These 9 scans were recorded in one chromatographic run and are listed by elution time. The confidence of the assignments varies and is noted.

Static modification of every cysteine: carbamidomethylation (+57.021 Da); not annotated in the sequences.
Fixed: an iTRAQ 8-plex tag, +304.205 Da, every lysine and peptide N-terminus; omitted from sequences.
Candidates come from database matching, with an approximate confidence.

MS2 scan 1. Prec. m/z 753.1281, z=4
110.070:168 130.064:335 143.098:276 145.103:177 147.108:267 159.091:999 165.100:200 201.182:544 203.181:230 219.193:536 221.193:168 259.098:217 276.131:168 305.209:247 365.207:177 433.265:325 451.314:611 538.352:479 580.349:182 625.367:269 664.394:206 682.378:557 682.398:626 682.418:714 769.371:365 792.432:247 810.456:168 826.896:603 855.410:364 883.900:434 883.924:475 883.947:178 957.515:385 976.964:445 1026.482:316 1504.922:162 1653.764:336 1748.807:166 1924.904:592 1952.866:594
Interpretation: GAQSRPEFGTSDN[+0.9840]GGWVFQGSSK via the M+1 peak (probable, 90%)
Marked peaks:
| m/z | ion |
|---|---|
| 159.091 | immonium W |
| 276.131 | internal FQ |
| 305.209 | intact tag |
| 433.265 | b2 |
| 451.314 | y1 |
| 538.352 | y2 |
| 625.367 | y3 |
| 664.394 | y4-H2O |
| 682.398 | y4 |
| 769.371 | b12^2 |
| 792.432 | y5-H2O |
| 810.456 | y5 |
| 826.896 | b13^2 |
| 855.410 | b14^2 |
| 883.924 | b15^2 |
| 957.515 | y6 |
| 976.964 | b16^2 |
| 1026.482 | b17^2 |
| 1748.807 | b15-H2O |
| 1924.904 | a16 |
| 1952.866 | b16 |

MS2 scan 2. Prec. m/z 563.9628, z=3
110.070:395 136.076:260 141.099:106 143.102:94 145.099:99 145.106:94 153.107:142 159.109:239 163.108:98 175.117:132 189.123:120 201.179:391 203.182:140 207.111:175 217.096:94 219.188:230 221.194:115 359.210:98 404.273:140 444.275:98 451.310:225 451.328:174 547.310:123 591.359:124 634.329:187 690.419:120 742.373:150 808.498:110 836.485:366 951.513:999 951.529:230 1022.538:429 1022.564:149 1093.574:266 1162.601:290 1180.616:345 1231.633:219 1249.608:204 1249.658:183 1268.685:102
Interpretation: RFVEN[+0.9840]AASSFSVA (confident, 99%)
Marked peaks:
| m/z | ion |
|---|---|
| 189.123 | y2 |
| 547.310 | b7^2 |
| 591.359 | b2-NH3 |
| 634.329 | b9^2 |
| 690.419 | b3-NH3 |
| 742.373 | b11-H2O^2 |
| 808.498 | a4 |
| 836.485 | b4 |
| 951.513 | b5 |
| 1022.564 | b6 |
| 1093.574 | b7 |
| 1162.601 | b8-H2O |
| 1180.616 | b8 |
| 1249.658 | b9-H2O |

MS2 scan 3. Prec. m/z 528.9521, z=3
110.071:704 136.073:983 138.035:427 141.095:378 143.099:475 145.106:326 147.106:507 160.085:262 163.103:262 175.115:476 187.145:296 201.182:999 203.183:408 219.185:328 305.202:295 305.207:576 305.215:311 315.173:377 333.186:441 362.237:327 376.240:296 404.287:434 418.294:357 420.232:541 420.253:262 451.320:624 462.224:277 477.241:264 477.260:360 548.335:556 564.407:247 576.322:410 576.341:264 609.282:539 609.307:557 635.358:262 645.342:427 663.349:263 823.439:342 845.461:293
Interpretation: N[+0.9840]GVSVTLFESAR (confident, 99%)
Marked peaks:
| m/z | ion |
|---|---|
| 175.115 | y1 |
| 305.207 | intact tag |
| 315.173 | y3-H2O |
| 333.186 | y3 |
| 420.232 | b1 |
| 462.224 | y4 |
| 477.260 | b2 |
| 548.335 | a3 |
| 576.322 | b3 |
| 609.307 | y5 |
| 635.358 | a4 |
| 645.342 | b4-H2O |
| 663.349 | b4 |
| 823.439 | y7 |
| 845.461 | b6-H2O |

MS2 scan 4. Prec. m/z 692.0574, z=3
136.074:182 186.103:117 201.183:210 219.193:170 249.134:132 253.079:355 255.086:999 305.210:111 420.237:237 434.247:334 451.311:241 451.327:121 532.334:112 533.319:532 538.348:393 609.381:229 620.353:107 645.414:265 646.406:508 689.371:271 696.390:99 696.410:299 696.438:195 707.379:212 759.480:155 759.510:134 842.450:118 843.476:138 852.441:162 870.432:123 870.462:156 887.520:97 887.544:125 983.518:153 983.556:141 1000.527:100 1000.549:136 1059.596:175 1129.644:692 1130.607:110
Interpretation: N[+0.9840]LILQGDATFSASK (confident, 99%)
Marked peaks:
| m/z | ion |
|---|---|
| 305.210 | intact tag |
| 420.237 | b1 |
| 451.311 | y1 |
| 533.319 | b2 |
| 538.348 | y2 |
| 609.381 | y3 |
| 646.406 | b3 |
| 696.410 | y4 |
| 759.480 | b4 |
| 843.476 | y5 |
| 887.544 | b5 |
| 1059.596 | b7 |
| 1130.607 | y8 |

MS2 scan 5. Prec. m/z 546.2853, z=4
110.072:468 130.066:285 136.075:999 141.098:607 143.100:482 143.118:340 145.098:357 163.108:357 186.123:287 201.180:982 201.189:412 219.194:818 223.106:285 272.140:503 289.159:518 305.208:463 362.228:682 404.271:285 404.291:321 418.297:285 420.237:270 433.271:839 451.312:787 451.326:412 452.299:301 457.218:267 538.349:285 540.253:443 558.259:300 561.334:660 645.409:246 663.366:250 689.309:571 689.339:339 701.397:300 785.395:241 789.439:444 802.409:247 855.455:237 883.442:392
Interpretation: GAQLDPTGSTFLGLDDNR via the M+1 peak (probable, 85%)
Marked peaks:
| m/z | ion |
|---|---|
| 272.140 | y2-NH3 |
| 289.159 | y2 |
| 362.228 | b1 |
| 433.271 | b2 |
| 561.334 | b3 |
| 689.309 | y6 |
| 789.439 | b5 |
| 802.409 | y7 |

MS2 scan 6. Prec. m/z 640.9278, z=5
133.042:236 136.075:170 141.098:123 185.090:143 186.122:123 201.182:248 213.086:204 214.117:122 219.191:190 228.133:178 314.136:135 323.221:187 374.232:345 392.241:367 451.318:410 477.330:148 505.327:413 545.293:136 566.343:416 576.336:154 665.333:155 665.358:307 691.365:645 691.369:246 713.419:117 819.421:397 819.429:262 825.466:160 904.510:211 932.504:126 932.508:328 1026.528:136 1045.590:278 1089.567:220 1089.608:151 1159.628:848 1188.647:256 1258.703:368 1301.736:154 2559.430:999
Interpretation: SLCPN[+0.9840]GGPGTTVANLDLTTPDTFDK (likely, 70%); or SLCPNGGPGTTVAN[+0.9840]LDLTTPDTFDK (unlikely, 15%); or SLCPNGGPGTTVANLDLTTPDTFDK via the M+1 peak (unlikely, 5%)
Marked peaks, taking the likeliest candidate:
| m/z | ion |
|---|---|
| 133.042 | immonium C(cam) |
| 314.136 | internal TPD |
| 392.241 | b1 |
| 451.318 | y1 |
| 477.330 | a2 |
| 505.327 | b2 |
| 566.343 | y2 |
| 665.358 | b3 |
| 713.419 | y3 |
| 1026.528 | y6 |

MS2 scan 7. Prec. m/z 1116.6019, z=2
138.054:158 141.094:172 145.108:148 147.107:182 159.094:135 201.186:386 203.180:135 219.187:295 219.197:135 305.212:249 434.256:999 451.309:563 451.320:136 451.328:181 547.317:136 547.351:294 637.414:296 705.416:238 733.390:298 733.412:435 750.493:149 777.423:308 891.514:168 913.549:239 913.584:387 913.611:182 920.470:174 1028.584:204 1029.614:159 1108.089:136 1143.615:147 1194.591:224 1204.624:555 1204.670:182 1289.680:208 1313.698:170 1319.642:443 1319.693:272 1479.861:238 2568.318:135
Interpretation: ELGEWGLDN[+0.9840]YLSVK (confident, 99%)
Marked peaks:
| m/z | ion |
|---|---|
| 159.094 | immonium W |
| 305.212 | intact tag |
| 434.256 | b1 |
| 451.320 | y1 |
| 637.414 | y3 |
| 733.412 | b4 |
| 750.493 | y4 |
| 913.549 | y5 |
| 1028.584 | y6 |
| 1108.089 | prec-NH3^2 |
| 1143.615 | y7 |
| 1204.624 | b8 |
| 1319.642 | b9 |

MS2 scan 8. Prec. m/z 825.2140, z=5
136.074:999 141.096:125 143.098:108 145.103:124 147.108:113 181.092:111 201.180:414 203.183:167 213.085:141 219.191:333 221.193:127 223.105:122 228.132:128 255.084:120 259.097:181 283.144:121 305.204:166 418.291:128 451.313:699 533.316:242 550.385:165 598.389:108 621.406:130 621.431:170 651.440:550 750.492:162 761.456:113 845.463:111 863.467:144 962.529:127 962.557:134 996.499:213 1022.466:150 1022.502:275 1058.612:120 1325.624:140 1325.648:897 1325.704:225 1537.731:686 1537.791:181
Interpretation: SFGREDITDPDYQNASYVFYDENLNLVTVK via the M+1 peak (unlikely, 30%); or SFGREDITDPDYQN[+0.9840]ASYVFYDENLNLVTVK (unlikely, 10%); or SFGREDITDPDYQNASYVFYDEN[+0.9840]LNLVTVK (unlikely, 10%); or SFGREDITDPDYQNASYVFYDENLN[+0.9840]LVTVK (unlikely, 5%)
Marked peaks, taking the likeliest candidate:
| m/z | ion |
|---|---|
| 136.074 | immonium Y |
| 213.085 | internal DP |
| 228.132 | internal NL |
| 451.313 | y1 |
| 550.385 | y2 |
| 651.440 | y3 |
| 750.492 | y4 |
| 863.467 | b5-H2O |
| 996.499 | b6 |
| 1325.648 | b9 |
| 1537.731 | b11 |

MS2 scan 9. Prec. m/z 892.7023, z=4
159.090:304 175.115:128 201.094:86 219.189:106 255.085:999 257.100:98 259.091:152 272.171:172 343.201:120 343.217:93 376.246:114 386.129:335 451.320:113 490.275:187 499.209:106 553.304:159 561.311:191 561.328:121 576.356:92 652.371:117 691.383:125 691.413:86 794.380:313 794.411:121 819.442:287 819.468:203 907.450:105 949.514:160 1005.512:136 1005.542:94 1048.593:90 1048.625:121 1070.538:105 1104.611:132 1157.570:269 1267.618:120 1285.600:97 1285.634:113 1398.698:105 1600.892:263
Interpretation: ASIDQWVEAEGQSFN[+0.9840]PPSSALVFQLAFAPR (possible, 60%); or ASIDQWVEAEGQSFNPPSSALVFQLAFAPR via the M+1 peak (unlikely, 20%); or ASIDQWVEAEGQ[+0.9840]SFNPPSSALVFQLAFAPR (unlikely, 10%)
Marked peaks, taking the likeliest candidate:
| m/z | ion |
|---|---|
| 159.090 | immonium W |
| 175.115 | y1 |
| 272.171 | y2 |
| 343.201 | y3 |
| 376.246 | b1 |
| 490.275 | y4 |
| 561.311 | y5 |
| 576.356 | b3 |
| 691.383 | b4 |
| 819.442 | b5 |
| 949.514 | y8 |
| 1005.542 | b6 |
| 1048.593 | y9 |
| 1104.611 | b7 |
| 1600.892 | y15 |

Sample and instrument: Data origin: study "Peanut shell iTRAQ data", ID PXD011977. Taxonomy: Arachis hypogaea. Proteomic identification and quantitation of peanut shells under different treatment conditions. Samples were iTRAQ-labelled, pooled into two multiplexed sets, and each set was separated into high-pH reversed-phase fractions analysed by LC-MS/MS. The sample: run type: fraction series; material: shell; extract: high-pH reversed-phase peptide fraction; itraq channels: mixed treatment conditions. The enzyme used for digestion was trypsin. Instrument used: TripleTOF 5600.